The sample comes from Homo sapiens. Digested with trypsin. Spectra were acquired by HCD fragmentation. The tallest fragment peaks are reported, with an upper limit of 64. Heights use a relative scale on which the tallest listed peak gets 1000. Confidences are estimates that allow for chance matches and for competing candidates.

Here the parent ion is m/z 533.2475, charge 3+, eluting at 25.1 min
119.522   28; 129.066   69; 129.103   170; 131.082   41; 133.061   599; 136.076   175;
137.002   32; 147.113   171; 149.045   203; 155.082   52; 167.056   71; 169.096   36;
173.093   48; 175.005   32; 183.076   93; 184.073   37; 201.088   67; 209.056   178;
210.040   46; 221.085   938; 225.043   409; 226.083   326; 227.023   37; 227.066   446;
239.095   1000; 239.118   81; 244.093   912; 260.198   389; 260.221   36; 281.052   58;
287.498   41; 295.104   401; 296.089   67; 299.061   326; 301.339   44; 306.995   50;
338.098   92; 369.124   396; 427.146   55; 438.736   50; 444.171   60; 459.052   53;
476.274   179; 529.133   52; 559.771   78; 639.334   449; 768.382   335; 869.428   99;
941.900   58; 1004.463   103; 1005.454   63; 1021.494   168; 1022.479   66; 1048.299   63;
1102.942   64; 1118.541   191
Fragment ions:
| m/z | ion |
|---|---|
| 129.103 | y1-H2O |
| 136.076 | imm(Y) |
| 147.113 | y1 |
| 226.083 | b2-H2O |
| 227.066 | b2-NH3 |
| 244.093 | b2 |
| 260.198 | y2 |
| 427.146 | b4-NH3 |
| 444.171 | b4 |
| 476.274 | y4 |
| 639.334 | y5 |
| 768.382 | y6 |
| 869.428 | y7 |
Rank 1: DQEAPSTTEYSEIK (0.99)
Mass error: +3.2 ppm; Bonds covered: 8 of 13; Order taken from the database: D1-Q2, E3-A4, P5-T7, S11-E12